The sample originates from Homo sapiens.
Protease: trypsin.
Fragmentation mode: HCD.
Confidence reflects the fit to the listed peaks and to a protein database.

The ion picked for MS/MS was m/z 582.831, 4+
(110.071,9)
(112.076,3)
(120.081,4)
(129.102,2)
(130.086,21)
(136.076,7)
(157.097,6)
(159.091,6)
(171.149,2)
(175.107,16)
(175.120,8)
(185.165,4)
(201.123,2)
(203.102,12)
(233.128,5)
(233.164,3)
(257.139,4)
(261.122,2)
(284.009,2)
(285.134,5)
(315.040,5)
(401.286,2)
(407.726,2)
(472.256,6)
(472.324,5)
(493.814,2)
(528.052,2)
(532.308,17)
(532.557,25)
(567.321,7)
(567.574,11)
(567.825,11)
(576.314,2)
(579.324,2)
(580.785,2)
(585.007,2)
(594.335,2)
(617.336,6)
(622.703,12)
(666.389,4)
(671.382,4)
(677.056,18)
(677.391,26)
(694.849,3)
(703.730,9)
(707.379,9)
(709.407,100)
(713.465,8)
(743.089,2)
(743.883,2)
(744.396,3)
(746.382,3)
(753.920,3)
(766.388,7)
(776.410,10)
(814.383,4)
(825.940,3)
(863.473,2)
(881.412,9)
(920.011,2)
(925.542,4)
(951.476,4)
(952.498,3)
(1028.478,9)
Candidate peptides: {"TTPYLQHRHRLPDLQAILR": "high, 99%"}
Mods: none; Theoretical neutral mass: 2327.2975 Da; Backbone bonds with an ion: 10 of 18; Neutral mass: 2327.295 Da; Residues the ladder does not order: Q6-L11, P12-D13, L14-Q15
Explained peaks: imm(H) at 110.071, imm(Y) at 136.076, a2 at 175.107, y1 at 175.120, b2 at 203.102, PY-CO internal at 233.128, PY internal at 261.122, y3 at 401.286, y4 at 472.324, y17^4+ at 532.308, y17^4+ 13C at 532.557, y14^3+ at 585.007, y15^3+ at 622.703, y16^3+ at 677.056, y16^3+ 13C at 677.391, y17^3+ at 709.407, y6 at 713.465, y18^3+ at 743.089, y8 at 925.542